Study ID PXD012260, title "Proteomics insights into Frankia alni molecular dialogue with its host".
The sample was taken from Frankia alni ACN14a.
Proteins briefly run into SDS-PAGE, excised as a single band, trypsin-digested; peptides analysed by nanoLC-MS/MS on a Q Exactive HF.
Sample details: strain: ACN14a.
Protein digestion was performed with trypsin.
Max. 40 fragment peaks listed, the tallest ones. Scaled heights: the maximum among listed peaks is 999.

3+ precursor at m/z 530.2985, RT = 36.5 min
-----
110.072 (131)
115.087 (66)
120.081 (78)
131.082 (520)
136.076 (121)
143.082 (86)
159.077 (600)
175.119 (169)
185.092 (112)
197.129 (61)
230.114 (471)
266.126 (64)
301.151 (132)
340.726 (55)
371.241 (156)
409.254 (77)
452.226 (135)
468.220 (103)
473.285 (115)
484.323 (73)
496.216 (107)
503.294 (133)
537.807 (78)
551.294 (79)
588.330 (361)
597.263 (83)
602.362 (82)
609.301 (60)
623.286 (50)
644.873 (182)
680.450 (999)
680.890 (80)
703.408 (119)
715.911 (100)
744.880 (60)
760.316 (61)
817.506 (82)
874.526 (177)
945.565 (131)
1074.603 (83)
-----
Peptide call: SAAALTEAGHPVLPVR
Probability: 99%
Theoretical neutral mass: 1587.8733 Da
Mass error: +0.2 ppm
Bond coverage: 12 of 15
From protein: Short chain dehydrogenase/reductase (FRAAL4034, Q0RIJ2)
Protein positions: 56-71
Taxon: Frankia alni
Peak identities:
110.072: imm. H
115.087: int(AA-CO)
131.082: a2
143.082: int(AA)
159.077: b2
175.119: y1
197.129: int(PV)
230.114: b3
266.126: int(AGH)
301.151: b4
340.726: y6 2+
371.241: y3
409.254: y7 2+
473.285: y9 2+
484.323: y4
537.807: y10 2+
588.330: y11 2+
644.873: y12 2+
680.450: y6
715.911: y14 2+
817.506: y7
874.526: y8
945.565: y9
1074.603: y10